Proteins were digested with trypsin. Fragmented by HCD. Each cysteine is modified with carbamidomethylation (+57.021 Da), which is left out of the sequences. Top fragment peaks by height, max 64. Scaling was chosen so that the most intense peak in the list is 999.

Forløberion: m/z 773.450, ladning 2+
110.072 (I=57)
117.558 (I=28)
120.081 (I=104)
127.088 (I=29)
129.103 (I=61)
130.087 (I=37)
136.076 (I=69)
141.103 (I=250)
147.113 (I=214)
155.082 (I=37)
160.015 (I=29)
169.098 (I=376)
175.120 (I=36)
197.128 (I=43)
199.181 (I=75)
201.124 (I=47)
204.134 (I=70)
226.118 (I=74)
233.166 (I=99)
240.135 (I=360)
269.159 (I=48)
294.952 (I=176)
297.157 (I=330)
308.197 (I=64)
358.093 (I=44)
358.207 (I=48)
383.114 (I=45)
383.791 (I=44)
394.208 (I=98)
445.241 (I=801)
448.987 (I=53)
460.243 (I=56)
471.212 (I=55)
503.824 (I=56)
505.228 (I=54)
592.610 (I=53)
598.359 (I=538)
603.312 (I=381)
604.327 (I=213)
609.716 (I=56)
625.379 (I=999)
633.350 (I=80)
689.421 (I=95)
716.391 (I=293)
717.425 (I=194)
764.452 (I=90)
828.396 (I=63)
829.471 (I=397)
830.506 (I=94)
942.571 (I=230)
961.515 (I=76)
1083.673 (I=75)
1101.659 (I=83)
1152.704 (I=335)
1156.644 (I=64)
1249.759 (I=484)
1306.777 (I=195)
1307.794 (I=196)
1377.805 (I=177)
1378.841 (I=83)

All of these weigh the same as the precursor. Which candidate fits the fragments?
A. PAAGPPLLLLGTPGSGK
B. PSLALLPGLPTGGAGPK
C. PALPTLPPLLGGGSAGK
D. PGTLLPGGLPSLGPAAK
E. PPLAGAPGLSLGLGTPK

A

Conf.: highly likely
Identified fragments: int GP-CO = 127.088, y1-H2O = 129.103, y1-NH3 = 130.087, a2 = 141.103, y1 = 147.113, int GP = 155.082, b2 = 169.098, y2 = 204.134, int AGP = 226.118, b3 = 240.135, a4 = 269.159, b4 = 297.157, int PPL = 308.197, b5 = 394.208, y5 = 445.241, y7 = 603.312, y13 2+ = 625.379, y15 2+ = 689.421, y8 = 716.391, b8 = 717.425, prec-H2O 2+ = 764.452, y9 = 829.471, b9 = 830.506, y10 = 942.571, b12-H2O = 1083.673, b12 = 1101.659, y12 = 1152.704, y13 = 1249.759, y14 = 1306.777, y15 = 1377.805